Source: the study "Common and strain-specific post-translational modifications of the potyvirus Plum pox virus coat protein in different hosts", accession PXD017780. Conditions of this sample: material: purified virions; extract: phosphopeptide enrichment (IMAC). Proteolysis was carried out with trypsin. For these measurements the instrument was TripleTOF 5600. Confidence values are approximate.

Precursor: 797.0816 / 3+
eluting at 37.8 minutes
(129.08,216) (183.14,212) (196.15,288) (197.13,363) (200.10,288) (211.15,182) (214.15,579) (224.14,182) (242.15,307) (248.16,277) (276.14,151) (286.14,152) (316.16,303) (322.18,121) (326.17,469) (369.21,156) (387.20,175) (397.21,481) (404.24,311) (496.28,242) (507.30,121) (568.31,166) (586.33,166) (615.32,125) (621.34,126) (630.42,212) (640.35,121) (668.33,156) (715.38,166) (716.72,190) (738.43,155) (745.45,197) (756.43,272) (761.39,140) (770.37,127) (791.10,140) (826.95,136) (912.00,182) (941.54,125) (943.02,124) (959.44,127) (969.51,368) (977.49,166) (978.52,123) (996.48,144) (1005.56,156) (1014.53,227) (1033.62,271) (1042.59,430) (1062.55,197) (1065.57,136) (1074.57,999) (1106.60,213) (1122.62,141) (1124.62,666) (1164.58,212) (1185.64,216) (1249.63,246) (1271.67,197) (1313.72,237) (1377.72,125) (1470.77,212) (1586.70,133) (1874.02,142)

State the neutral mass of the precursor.
2388.223 Da, where the mass equals 3 times (m/z − 1.00728).

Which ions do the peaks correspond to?
248.16 → y2
404.24 → y4
630.42 → y6
745.45 → y7
1005.56 → y9
1249.63 → y11
1377.72 → y12
912.00 → y16^2
969.51 → y17^2
1074.57 → y19^2
242.15 → b2
1313.72 → y12-64
1065.57 → y19-18^2
224.14 → b2-18
322.18 → b3-17
1122.62 → b10-18
1062.55 → b19-18^2
214.15 → a2
791.10 → prec-18^3
286.14 → DAV internal
496.28 → PIDAV internal

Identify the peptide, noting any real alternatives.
{"QIPIDAVFQKDEM(ox)IDIIGVTK": "90%"}

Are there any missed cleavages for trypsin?
1 skipped, after K10.

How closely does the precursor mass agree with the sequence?
That is an error of -15.9 ppm, since the calculated m/z is 797.0943.

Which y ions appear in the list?
y2, y4, y6, y7, y9, y11, y12, y16, y17 and y19.

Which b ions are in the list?
b2.